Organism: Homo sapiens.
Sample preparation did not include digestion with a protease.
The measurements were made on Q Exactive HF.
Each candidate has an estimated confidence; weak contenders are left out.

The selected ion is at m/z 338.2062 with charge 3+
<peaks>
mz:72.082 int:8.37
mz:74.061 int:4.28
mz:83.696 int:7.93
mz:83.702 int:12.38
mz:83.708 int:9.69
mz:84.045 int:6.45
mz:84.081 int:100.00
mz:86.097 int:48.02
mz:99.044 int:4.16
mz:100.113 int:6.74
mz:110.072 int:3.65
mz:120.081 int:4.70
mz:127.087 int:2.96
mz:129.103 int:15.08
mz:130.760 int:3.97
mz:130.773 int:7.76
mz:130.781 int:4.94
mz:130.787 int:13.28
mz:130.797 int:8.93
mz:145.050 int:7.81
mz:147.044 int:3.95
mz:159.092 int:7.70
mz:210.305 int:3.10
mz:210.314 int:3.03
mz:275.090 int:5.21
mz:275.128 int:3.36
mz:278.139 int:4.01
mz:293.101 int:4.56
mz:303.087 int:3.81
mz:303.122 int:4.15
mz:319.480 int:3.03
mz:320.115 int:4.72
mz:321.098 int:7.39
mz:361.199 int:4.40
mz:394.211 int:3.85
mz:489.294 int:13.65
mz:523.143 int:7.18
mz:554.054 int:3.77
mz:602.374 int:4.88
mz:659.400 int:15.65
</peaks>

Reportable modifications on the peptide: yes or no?
Nope.

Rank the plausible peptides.
KAGPGLKRW 0.99

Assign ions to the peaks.
84.081	Imm-K-NH3
86.097	Imm-L/I
120.081	b3-H2O 2+
159.092	Imm-W
361.199	y2
394.211	b5-NH3
489.294	y3
602.374	y4
659.400	y5

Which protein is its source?
Membrane-bound acylglycerophosphatidylinositol O-acyltransferase MBOAT7 (MBOAT7, Q96N66), residues 24 to 32.